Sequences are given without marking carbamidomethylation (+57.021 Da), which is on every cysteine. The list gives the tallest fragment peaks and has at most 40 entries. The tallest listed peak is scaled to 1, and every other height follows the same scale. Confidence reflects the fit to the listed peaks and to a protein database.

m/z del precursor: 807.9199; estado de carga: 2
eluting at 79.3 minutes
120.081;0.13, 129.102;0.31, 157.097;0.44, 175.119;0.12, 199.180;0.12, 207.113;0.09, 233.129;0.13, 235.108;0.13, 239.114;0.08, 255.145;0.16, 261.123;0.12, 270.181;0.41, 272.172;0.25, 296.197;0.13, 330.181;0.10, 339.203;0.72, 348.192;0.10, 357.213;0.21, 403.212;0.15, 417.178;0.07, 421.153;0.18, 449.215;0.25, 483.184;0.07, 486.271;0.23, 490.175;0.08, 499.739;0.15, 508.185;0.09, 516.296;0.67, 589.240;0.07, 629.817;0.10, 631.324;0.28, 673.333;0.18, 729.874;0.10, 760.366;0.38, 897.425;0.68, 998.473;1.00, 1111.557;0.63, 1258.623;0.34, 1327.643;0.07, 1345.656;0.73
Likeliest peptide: (+43.01)-LISFLTHEDIMPR
Posterior probability: 0.99
Calculated monoisotopic mass: 1613.8236 Da
Precursor mass error: +1.0 ppm
Measured neutral mass: 1613.825 Da
Fragment annotation: {"y8": 998.473, "y11": 1345.656, "b3-18": 339.203, "y7": 897.425, "y4": 516.296, "y9": 1111.557, "b1": 157.097, "b2": 270.181, "y6": 760.366, "y10": 1258.623, "a1": 129.102, "y5": 631.324, "y7^2": 449.215, "y2": 272.172, "b4-18": 486.271, "b3": 357.213, "y11^2": 673.333, "y2-17": 255.145, "y8^2": 499.739, "y3": 403.212, "F immonium": 120.081, "internal SF": 235.108, "y1": 175.119, "y12^2": 729.874, "internal ISF": 348.192, "internal ISF-18": 330.181, "y10^2": 629.817, "internal SF-28": 207.113, "internal TH": 239.114, "internal THED": 483.184, "y11-18": 1327.643}

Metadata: The sample under study is from Homo sapiens. The sample was digested using trypsin. These are HCD spectra.